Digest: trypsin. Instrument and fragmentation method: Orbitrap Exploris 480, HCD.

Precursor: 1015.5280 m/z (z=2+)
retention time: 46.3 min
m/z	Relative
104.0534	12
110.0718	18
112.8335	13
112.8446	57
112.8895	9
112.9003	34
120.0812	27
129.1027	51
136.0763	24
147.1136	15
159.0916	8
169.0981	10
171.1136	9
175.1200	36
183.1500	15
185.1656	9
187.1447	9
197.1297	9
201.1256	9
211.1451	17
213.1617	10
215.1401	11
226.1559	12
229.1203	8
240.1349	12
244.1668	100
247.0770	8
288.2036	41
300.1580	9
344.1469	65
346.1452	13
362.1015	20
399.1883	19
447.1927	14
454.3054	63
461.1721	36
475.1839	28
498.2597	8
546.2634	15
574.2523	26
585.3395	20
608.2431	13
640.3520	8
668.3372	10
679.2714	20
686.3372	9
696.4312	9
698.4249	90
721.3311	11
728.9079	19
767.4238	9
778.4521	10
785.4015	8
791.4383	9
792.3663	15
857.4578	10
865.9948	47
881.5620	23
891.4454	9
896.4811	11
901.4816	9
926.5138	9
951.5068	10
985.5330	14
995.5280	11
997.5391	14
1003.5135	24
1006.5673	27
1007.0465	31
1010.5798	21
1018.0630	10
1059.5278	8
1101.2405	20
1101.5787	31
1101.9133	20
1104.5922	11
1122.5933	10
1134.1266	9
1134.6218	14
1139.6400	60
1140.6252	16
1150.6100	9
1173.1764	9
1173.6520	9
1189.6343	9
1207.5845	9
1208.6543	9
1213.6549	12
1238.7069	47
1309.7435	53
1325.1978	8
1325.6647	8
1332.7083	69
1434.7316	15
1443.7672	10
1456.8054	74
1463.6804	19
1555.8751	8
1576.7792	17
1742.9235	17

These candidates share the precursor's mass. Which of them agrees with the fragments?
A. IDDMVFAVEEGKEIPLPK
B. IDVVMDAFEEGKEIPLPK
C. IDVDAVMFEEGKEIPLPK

A (IDDMVFAVEEGKEIPLPK). Matching b and y ions: 23 for A, 12 for B and 12 for C.

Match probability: 99%
Peak assignments: M immonium = 104.0534; F immonium = 120.0812; y1-H2O = 129.1027; y1 = 147.1136; a2 = 201.1256; y2-H2O = 226.1559; b2 = 229.1203; y2 = 244.1668; int AVE = 300.1580; b3 = 344.1469; int DMV = 346.1452; int DDM = 362.1015; a4 = 447.1927; y4 = 454.3054; int DDMV = 461.1721; b4 = 475.1839; a5 = 546.2634; b5 = 574.2523; y6 = 696.4312; b6 = 721.3311; y13++ = 728.9079; y14++ = 778.4521; b7 = 792.3663; y8 = 881.5620; b8 = 891.4454; y16++ = 901.4816; y9 = 1010.5798; y10-NH3 = 1122.5933; y10 = 1139.6400; y11 = 1238.7069; y12 = 1309.7435; y13 = 1456.8054; b13 = 1463.6804; y14 = 1555.8751; b14 = 1576.7792